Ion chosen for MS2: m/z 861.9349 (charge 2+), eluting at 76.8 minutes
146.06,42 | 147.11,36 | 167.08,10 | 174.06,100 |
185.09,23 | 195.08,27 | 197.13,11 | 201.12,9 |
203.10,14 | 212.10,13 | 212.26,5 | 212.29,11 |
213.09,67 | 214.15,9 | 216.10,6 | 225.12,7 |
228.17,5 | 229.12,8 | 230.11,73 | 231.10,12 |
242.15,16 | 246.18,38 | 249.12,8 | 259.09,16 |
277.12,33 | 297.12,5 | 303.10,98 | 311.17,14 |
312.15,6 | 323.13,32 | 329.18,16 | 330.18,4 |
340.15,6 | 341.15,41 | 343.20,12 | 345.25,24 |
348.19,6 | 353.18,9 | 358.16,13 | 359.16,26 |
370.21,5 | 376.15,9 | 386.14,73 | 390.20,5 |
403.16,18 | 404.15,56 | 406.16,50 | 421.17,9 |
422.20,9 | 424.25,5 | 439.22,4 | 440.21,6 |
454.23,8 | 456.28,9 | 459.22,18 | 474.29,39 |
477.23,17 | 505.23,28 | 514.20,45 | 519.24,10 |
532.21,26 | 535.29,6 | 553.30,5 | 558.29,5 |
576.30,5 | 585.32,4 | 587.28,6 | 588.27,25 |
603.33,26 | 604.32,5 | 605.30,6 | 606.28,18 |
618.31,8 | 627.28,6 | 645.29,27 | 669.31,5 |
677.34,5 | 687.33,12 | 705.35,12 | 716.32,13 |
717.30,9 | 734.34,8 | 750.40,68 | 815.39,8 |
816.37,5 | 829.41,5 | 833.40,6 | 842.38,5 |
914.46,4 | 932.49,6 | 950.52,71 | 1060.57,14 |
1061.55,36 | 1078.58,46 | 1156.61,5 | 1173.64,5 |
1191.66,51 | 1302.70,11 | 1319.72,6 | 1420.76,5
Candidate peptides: {"(ac)-METQLQSIFEEVVK": "firm, 99%"}
Modifications: acetylation on the N-terminus; Monoisotopic mass: 1721.8546 Da; Precursor error: +0.4 ppm; Matched intensity: 78%; Cleavages seen: 12 of 13; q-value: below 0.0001; Protein: Mediator of RNA polymerase II transcription subunit 23 (MED23, Q9ULK4); Residues: 1-14; Species: Homo sapiens; Neutral mass: 1721.855 Da; Residues the ladder does not order: S7-I8
Peak labels: [(174.06, "b1+"), (303.10, "b2+"), (386.14, "b3-H2O+"), (230.11, "internal TQ"), (950.52, "y8+"), (750.40, "y6+"), (213.09, "internal ET-H2O"), (404.15, "b3+"), (1191.66, "y10+"), (406.16, "internal FEE"), (1078.58, "y9+"), (514.20, "b4-H2O+"), (146.06, "a1+"), (341.15, "internal ETQ-H2O"), (474.29, "y4+"), (246.18, "y2+"), (147.11, "y1+"), (1061.55, "y9-NH3+"), (277.12, "internal FE"), (505.23, "internal FEEV"), (645.29, "b5+"), (532.21, "b4+"), (359.16, "internal ETQ"), (603.33, "y5+"), (345.25, "y3+"), (477.23, "internal SIFE"), (259.09, "internal EE"), (242.15, "internal QL"), (329.18, "internal LQS"), (311.17, "internal LQS-H2O"), (203.10, "internal ET-CO"), (1060.57, "y9-H2O+"), (212.10, "internal TQ-H2O"), (358.16, "internal EEV"), (231.10, "internal ET"), (343.20, "internal TQL"), (1302.70, "y11-NH3+"), (519.24, "internal IFEE"), (201.12, "internal SI"), (376.15, "a3+"), (456.28, "y4-H2O+"), (214.15, "internal QL-CO"), (229.12, "internal EV"), (249.12, "internal FE-CO"), (627.28, "b5-H2O+"), (1319.72, "y11+"), (340.15, "internal EEV-H2O"), (348.19, "internal SIF"), (216.10, "internal QS"), (370.21, "internal QLQ"), (228.17, "y2-H2O+"), (842.38, "b7-H2O+"), (1420.76, "y12+"), (390.20, "internal IFE"), (585.32, "y5-H2O+"), (330.18, "internal SIF-H2O")]

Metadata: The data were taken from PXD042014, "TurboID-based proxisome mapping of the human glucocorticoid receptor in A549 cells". The sample is from Homo sapiens. Sample details: strain: A549; material: cells; extract: streptavidin pull-down of biotinylated proteins. The protease here was trypsin. Instrument = Q Exactive HF; fragmentation = HCD.